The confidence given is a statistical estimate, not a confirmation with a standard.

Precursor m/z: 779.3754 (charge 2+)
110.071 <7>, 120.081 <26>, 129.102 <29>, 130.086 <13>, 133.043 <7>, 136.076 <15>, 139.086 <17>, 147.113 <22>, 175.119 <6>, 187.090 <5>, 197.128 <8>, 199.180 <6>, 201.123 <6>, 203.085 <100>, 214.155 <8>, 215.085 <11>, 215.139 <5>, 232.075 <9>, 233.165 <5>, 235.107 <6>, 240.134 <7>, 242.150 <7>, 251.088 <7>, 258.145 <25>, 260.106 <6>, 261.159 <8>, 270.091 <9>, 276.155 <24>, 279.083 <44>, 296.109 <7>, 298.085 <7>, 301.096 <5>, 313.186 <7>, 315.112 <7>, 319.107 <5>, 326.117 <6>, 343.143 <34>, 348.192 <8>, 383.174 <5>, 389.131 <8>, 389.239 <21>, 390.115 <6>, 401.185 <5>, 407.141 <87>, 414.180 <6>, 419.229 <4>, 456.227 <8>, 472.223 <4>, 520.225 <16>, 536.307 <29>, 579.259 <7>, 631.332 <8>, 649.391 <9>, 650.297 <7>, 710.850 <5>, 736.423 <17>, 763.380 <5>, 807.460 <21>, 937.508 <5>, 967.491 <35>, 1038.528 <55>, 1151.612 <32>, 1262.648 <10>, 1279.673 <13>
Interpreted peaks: y1 = 147.113, y2 = 276.155, y3 = 389.239, y4 = 536.307, y5 = 649.391, y6 = 736.423, y7 = 807.460, y8 = 967.491, y9 = 1038.528, y10 = 1151.612, y11 = 1279.673, b2 = 279.083, b3 = 407.141, b4 = 520.225, y1-H2O = 129.102, y1-NH3 = 130.086, y2-H2O = 258.145, y11-NH3 = 1262.648, y11-H2O 2+ = 631.332, b2-CH4SO = 215.085, b3-CH4SO = 343.143, b3-H2O = 389.131, b3-NH3 = 390.115, b4-CH4SO = 456.227, a2 = 251.088, internal-SL = 201.123, internal-QL-CO = 214.155, internal-AC(+57.02) = 232.075, internal-LF-CO = 233.165, internal-QL = 242.150, internal-LF = 261.159, internal-C(+57.02)AS-H2O = 301.096, internal-QLA = 313.186, internal-C(+57.02)AS = 319.107, internal-SLF = 348.192, internal-ASLF = 419.229, F immonium = 120.081, C(cam) immonium = 133.043
Possible sequences:
- MM(+15.99)QLAC(+57.02)ASLFIEK 0.50
- M(+15.99)MQLAC(+57.02)ASLFIEK 0.50
Protein match: Corrinoid/iron-sulfur protein large subunit (acsC, F4LVQ0) | Organism: Tepidanaerobacter acetatoxydans

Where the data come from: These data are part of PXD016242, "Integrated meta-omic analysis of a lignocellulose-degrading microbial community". The sample: organism: SEM1b microbial consortium (Ruminiclostridium thermocellum, Coprothermobacter proteolyticus, Methanothermobacter thermautotrophicus and others); material: cells from culture; medium: spruce cellulose medium; time: 13 h. Digest: trypsin. Acquired on Q Exactive with HCD.